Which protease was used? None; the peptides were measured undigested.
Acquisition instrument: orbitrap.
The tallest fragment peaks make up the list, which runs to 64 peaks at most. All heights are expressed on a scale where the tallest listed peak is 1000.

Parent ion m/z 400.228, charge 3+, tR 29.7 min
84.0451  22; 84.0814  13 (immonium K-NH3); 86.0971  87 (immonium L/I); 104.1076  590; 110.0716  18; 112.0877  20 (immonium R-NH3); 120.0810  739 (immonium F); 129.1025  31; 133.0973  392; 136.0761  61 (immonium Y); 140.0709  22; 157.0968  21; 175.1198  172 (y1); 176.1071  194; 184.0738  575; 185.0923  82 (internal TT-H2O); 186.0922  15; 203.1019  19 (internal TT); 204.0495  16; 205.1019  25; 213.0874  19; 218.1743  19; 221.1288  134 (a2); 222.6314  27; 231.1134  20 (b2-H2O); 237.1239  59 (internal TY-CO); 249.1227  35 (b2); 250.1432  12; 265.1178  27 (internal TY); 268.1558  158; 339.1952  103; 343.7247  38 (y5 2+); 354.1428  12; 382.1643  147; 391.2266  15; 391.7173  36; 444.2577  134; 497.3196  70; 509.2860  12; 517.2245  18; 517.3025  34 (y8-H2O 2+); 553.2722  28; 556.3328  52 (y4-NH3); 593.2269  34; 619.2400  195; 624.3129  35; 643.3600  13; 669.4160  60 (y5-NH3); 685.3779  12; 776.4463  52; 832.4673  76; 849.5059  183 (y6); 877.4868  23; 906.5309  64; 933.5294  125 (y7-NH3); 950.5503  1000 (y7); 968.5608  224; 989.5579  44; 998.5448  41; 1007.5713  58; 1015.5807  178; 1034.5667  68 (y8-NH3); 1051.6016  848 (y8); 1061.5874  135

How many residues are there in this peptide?
Its length is 9 residues.

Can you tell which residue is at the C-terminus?
R, arginine.

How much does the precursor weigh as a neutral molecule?
It is 1197.662 Da, since (m/z − 1.00728) × 3 gives that value.

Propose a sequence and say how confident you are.
FTTYINRKR
Confidence: almost certain
Could also be: nothing close

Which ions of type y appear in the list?
y1, y5, y6, y7 and y8.

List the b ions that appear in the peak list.
b2.

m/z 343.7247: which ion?
m/z 343.7247 corresponds to y5 2+, i.e. the last 5 residues (INRKR), charge 2+.

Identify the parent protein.
OTU domain-containing protein 5 (OTUD5, Q96G74), residues 266 to 274.